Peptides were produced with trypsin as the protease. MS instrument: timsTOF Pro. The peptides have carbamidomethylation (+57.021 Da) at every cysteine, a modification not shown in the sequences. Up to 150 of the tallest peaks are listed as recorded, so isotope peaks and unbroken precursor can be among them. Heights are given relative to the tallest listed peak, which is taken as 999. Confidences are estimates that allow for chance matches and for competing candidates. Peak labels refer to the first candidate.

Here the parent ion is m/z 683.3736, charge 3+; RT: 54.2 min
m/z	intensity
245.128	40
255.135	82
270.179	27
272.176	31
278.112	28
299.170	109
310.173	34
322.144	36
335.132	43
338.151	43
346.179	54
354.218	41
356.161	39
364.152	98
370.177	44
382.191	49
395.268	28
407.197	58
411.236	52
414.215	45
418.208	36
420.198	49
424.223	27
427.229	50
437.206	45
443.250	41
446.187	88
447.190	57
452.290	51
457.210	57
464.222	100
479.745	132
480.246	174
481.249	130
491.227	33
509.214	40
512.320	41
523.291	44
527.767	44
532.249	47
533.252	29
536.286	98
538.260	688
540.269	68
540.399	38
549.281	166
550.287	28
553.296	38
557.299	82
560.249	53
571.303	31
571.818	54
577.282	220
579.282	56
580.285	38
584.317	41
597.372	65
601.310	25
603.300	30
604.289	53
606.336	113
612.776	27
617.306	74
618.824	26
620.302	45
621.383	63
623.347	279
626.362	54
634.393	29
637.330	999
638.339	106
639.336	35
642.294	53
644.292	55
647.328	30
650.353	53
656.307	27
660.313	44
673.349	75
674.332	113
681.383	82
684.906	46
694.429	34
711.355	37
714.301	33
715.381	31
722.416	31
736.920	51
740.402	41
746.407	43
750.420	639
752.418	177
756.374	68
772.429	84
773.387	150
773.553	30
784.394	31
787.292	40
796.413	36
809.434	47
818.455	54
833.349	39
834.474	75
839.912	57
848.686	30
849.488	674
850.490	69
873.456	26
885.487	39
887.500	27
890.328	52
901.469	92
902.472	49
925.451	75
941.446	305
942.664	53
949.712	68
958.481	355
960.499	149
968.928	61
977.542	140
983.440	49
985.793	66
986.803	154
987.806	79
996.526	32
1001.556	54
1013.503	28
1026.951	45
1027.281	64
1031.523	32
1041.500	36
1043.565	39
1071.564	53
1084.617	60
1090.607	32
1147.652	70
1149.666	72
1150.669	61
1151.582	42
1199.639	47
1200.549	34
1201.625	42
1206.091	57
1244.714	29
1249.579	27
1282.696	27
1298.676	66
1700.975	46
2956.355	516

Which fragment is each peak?
310.173 = y2; 424.223 = y3; 538.260 = y5; 637.330 = y6; 750.420 = y7; 849.488 = y8; 977.542 = y9; 1147.652 = y11; 414.215 = b3; 577.282 = b4; 674.332 = b5; 773.387 = b6; 901.469 = b7; 958.481 = b8; 1071.564 = b9; 1199.639 = b10; 1298.676 = b11; 407.197 = y3-NH3; 464.222 = y4-NH3; 620.302 = y6-NH3; 960.499 = y9-NH3; 809.434 = y15-NH3 2+; 560.249 = b4-NH3; 756.374 = b6-NH3; 941.446 = b8-NH3; 272.176 = a2; 549.281 = a4; 1043.565 = a9; 278.112 = int NY; 299.170 = int QGL; 427.229 = int QGLQ; 550.287 = a4 isotope; 638.339 = y6 isotope; 850.490 = y8 isotope; 902.472 = b7 isotope

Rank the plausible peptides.
WLNYPVQGLQVLVGGNYK - 99%